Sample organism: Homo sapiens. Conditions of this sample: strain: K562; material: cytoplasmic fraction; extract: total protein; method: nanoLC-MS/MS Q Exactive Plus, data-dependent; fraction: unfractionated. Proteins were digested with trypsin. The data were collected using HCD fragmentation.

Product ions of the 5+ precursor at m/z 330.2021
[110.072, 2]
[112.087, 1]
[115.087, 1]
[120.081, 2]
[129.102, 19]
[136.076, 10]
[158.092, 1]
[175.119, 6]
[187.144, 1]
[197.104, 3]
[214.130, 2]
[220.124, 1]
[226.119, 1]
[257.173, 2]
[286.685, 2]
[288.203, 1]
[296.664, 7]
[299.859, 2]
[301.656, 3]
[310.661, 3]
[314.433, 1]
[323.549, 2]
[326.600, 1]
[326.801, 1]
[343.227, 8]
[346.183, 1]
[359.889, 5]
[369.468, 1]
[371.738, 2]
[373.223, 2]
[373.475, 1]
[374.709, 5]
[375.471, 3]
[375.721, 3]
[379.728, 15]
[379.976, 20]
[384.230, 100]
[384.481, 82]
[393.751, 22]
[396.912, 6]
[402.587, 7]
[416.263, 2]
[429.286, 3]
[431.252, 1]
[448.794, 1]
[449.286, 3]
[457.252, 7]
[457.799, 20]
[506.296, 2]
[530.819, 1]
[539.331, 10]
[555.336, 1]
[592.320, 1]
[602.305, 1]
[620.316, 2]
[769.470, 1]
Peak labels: 175.119 -> y(1), 288.203 -> y(2), 416.263 -> y(3), 286.685 -> y(4)++, 343.227 -> y(5)++, 393.751 -> y(6)++, 457.799 -> y(7)++, 539.331 -> y(8)++, 359.889 -> y(8)+++, 402.587 -> y(9)+++, 431.252 -> b(7)++, 158.092 -> y(1)-NH3, 555.336 -> y(4)-NH3, 769.470 -> y(6)-NH3, 448.794 -> y(7)-H2O++, 449.286 -> y(7)-NH3++, 530.819 -> y(8)-NH3++, 326.600 -> p-H2O^5, 326.801 -> p-NH3^5, 457.252 -> int GRDK, 506.296 -> int YKTL, 112.087 -> immonium R-NH3, 136.076 -> immonium Y
Top hit: LGRDKYKTLRQIR
Assignment confidence: secure, 99%
PTMs: none; Molecular formula: C72H127N25O19; Calculated mass: 1645.9740 Da; Error: +0.1 ppm; Explained intensity: 28%; Protein: Moesin (MSN, P26038); Protein positions: 551-563; Organism: Homo sapiens; Observed mass: 1645.974 Da